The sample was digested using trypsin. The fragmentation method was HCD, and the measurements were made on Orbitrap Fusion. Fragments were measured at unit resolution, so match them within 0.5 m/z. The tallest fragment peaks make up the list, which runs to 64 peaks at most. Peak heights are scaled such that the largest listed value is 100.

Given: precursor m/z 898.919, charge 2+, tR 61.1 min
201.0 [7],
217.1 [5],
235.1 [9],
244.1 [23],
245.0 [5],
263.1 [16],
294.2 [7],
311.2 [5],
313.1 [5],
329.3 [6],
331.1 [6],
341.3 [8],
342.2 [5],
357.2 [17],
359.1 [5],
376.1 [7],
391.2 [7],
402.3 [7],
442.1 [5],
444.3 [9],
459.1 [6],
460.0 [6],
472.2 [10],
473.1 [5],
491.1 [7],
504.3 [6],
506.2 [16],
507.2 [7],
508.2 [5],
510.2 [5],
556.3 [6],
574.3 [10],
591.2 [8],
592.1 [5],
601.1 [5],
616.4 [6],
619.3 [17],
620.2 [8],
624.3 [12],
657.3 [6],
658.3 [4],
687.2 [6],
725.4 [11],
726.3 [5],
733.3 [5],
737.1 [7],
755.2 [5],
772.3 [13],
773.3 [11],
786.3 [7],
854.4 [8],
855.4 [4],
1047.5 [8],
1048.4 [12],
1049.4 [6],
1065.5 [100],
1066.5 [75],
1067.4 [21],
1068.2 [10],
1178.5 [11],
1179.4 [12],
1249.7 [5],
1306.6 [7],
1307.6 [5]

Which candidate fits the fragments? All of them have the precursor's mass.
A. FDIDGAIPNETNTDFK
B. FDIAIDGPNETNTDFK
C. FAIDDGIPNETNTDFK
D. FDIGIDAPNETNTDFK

A, FDIDGAIPNETNTDFK. b and y ions with a match: 13 for A, 9 for B, 9 for C and 8 for D.

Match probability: 0.99
Interpreted peaks: 294.2 [y2 +FK], 510.2 [y4 +TD], 624.3 [y5 +N], 725.4 [y6 +T], 854.4 [y7 +E], 1065.5 [y9 +PN], 1178.5 [y10 +I], 1249.7 [y11 +A], 1306.6 [y12 +G], 263.1 [b2 +FD], 376.1 [b3 +I], 491.1 [b4 +D], 619.3 [b6 +GA], 391.2 [y3-H2O], 1047.5 [y9-H2O], 1048.4 [y9-NH3], 235.1 [a2], 591.2 [a6], 620.2 [b6 M+1], 726.3 [y6 M+1], 855.4 [y7 M+1], 1049.4 [y9-NH3 M+1], 1066.5 [y9 M+1], 1307.6 [y12 M+1]